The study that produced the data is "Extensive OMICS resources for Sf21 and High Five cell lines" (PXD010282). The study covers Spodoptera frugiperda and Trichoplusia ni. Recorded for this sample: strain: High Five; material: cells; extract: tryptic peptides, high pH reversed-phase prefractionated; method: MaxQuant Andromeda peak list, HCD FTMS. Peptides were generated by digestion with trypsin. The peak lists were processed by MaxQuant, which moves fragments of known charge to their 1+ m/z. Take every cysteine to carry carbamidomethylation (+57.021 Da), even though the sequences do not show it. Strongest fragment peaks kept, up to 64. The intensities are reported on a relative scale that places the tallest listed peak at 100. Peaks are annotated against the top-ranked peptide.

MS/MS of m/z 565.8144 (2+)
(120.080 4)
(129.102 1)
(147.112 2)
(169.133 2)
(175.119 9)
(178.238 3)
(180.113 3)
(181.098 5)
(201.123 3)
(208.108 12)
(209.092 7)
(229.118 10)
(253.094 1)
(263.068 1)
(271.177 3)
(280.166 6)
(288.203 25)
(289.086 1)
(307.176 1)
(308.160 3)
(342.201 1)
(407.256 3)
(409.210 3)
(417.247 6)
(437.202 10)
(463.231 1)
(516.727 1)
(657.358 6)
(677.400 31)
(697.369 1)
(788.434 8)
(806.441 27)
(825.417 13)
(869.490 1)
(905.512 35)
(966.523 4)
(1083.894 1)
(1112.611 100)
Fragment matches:
905.512: y7
677.400: y5
806.441: y6
288.203: y2
825.417: b7-18
208.108: b2-18
229.118: int(VE)
437.202: b4-17
175.119: y1
788.434: y6-18
209.092: b2-17
417.247: y3
120.080: immonium F
201.123: int(VE-28)
271.177: y2-17
308.160: b3-17
342.201: int(VEL)
307.176: b3-18
Possible peptides: {"QPVELFELR": "99%"}
Elemental formula: C52H83N13O15
Explained intensity: 59%
Cleavages seen: 6 of 8
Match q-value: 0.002
Measured neutral mass: 1129.614 Da